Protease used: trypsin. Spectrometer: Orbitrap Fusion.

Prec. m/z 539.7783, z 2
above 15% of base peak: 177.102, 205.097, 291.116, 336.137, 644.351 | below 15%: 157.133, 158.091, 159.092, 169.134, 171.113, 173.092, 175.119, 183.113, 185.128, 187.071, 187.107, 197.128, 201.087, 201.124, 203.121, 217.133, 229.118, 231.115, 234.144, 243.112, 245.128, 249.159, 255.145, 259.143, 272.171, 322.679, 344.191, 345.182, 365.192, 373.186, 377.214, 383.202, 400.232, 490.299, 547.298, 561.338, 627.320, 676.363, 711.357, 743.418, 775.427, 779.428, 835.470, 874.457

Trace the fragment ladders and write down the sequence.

With m/z 539.7783 and charge 2+, the precursor has a neutral mass of 1077.542 Da.

Reading from the C-terminal end, the y series starts at water plus a proton (19.018):
y1 175.119: +156.101 = R
y2 272.171: +97.052 = P
y3 400.232: +128.061 = Q
y4 547.298: +147.066 = F
y5 644.351: +97.053 = P
y6 743.418: +99.067 = V
y7 874.457: +131.039 = M
Whole peptide (MH+) minus the last y ion: 204.09 = a gap that fits F + G (order open)

b series | from N-terminus | start H+ (1.007):
b2 205.097: +204.090 = a gap that fits F + G (order open)
b3 336.137: +131.040 = M

So far the sequence reads [gap 204.090]MVPFQPR, with masses in place of the unread parts.

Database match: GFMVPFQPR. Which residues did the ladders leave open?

204.090: GF, 204.090 by calculation
Its calculated mass is 1077.543 Da, and the precursor gives 1077.542.

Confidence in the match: confident
What each peak is: y5 (644.351), b2 (205.097), a2 (177.102), b3 (336.137), y6 (743.418), y5++ (322.679), PFQ internal (373.186), y7 (874.457), y1 (175.119), MV-CO internal (203.121), y2 (272.171), y2-NH3 (255.145), y4 (547.298), PF internal (245.128), y5-NH3 (627.320), PF-CO internal (217.133), VP internal (197.128), y3 (400.232), MV internal (231.115), y1-NH3 (158.091), VP-CO internal (169.134), y3-NH3 (383.202)